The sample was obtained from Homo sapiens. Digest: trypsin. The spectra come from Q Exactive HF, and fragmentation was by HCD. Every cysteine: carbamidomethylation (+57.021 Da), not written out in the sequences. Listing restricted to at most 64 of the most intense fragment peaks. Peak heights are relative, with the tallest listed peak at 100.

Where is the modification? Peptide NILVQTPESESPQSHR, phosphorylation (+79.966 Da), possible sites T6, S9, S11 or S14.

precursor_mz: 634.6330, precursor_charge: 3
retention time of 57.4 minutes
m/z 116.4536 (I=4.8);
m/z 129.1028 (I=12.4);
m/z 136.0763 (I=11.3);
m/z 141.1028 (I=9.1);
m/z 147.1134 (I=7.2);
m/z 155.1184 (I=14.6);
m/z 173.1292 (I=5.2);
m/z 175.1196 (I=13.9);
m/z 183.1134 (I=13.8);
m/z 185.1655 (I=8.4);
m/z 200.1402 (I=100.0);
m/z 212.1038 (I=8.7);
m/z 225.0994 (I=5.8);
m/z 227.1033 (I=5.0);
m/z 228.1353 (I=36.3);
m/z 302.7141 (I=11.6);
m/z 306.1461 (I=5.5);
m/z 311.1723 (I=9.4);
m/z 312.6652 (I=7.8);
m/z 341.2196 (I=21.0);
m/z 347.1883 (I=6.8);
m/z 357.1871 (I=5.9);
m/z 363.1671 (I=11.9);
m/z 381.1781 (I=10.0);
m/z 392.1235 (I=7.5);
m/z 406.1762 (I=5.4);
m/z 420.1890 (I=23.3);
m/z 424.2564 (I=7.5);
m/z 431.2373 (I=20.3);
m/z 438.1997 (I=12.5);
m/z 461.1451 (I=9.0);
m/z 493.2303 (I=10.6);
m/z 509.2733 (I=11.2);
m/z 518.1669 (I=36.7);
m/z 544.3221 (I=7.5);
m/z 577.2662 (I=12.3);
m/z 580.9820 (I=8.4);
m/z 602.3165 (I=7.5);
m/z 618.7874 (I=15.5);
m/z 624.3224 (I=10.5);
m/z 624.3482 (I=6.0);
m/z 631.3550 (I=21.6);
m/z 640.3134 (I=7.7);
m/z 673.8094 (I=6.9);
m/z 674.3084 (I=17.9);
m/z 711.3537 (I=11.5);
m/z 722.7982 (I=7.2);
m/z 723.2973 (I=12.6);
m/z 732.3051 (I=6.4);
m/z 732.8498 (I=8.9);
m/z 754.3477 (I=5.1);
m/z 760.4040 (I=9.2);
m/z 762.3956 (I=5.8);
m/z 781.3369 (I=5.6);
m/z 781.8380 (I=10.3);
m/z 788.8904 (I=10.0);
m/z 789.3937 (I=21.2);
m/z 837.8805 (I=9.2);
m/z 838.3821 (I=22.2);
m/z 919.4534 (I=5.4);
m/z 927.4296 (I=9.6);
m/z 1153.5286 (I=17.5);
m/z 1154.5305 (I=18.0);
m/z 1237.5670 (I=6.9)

Ion evidence (y10++ at 577.2662, y8 at 927.4296 and y10 at 1153.5286) fits T6, not S9. Checked against y10++ at 577.2662, y6 at 711.3537 and y10 at 1153.5286: T6 fits, no fit for S11. Agreement with y10++ at 577.2662, y6 at 711.3537 and y10 at 1153.5286 is found for T6 but not for S14. The modified residue is T6: NILVQT(ph)PESESPQSHR.

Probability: 99%
Explained peaks: 200.1402 (a2); 228.1353 (b2); 341.2196 (b3); 1154.5305 (y10 isotope); 1153.5286 (y10); 618.7874 (y11-H3PO4++); 175.1196 (y1); 723.2973 (y12-NH3++); 577.2662 (y10++); 711.3537 (y6); 624.3224 (y5); 781.8380 (y13++ isotope); 788.8904 (y14-H3PO4++); 927.4296 (y8); 837.8805 (y14++); 312.6652 (y5++); 722.7982 (y12-H2O++); 781.3369 (y13++)